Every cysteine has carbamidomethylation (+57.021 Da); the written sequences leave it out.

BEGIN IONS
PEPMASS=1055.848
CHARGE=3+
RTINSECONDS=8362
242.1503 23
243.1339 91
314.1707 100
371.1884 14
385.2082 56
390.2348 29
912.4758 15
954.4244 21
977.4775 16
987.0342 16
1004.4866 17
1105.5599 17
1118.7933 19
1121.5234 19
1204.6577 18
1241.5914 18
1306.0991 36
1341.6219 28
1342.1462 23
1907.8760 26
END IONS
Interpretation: LEAAVAELQSFVSENEEDVKDTEELTAAK
Conf.: 90%
Not ruled out: none close
PTMs: none
Calculated mass: 3164.5249 Da
Backbone bonds with an ion: 11 of 28
Source protein: Tubulin-specific chaperone A (CHLRE_16g670800v5, A8ISI4)
Protein positions: 73-101
Species: Chlamydomonas reinhardtii
Observed mass: 3164.522 Da
Residues the ladder does not order: L1-E2, L8-V12, S13-D18, D21-L25, T26-K29
Fragment matches: 242.1503 -> internal LQ, 243.1339 -> b2, 314.1707 -> b3, 385.2082 -> b4, 390.2348 -> y4, 954.4244 -> y17²⁺, 977.4775 -> y9, 1105.5599 -> y10, 1204.6577 -> y11, 1241.5914 -> y22²⁺, 1306.0991 -> y23²⁺, 1341.6219 -> y24²⁺, 1907.8760 -> y17

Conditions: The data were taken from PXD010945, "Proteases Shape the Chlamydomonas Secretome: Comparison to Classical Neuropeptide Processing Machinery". The sample analysed here came from Chlamydomonas reinhardtii. Sample conditions: material: soluble secretome of mating gametes; extract: SDS-PAGE gel slice, tryptic digest. The enzyme used for digestion was trypsin. Instrument | Orbitrap Fusion.